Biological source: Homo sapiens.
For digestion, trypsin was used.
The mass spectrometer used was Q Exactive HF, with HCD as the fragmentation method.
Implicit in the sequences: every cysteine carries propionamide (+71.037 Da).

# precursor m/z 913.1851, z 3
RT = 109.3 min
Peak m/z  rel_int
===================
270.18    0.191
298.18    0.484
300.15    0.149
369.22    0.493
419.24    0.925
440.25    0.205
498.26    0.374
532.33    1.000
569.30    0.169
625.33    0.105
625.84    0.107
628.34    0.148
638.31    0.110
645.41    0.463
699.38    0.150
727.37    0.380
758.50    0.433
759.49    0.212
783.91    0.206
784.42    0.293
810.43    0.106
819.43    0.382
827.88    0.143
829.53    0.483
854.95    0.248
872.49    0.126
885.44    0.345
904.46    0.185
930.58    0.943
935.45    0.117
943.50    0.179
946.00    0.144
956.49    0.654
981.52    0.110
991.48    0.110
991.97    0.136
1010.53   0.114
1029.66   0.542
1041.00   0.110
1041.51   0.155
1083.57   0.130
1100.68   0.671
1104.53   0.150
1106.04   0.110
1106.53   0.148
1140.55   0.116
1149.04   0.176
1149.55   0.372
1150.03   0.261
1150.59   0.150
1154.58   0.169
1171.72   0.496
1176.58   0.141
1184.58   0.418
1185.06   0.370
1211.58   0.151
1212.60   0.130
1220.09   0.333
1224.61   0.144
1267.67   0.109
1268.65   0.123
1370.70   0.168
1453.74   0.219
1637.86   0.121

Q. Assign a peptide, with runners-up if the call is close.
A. LHTYLAGEAPTLADLAAVTALLLPFR (confidence 99%)

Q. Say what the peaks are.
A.
300.15  int LAD
419.24  y3
498.26  int PTLAD
532.33  y4
625.33  b12-H2O++
628.34  b5
645.41  y5
699.38  b6
727.37  b14++
758.50  y6
783.91  b15++
810.43  b16-H2O++
819.43  b16++
829.53  y7
854.95  b17++
885.44  b8
930.58  y8
946.00  b19-H2O++
956.49  b9
981.52  b20-H2O++
1029.66  y9
1100.68  y10
1154.58  b11
1171.72  y11
1267.67  b12
1453.74  b14
1637.86  b16

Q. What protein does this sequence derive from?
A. Valine--tRNA ligase (VARS1, P26640), residues 148 to 173.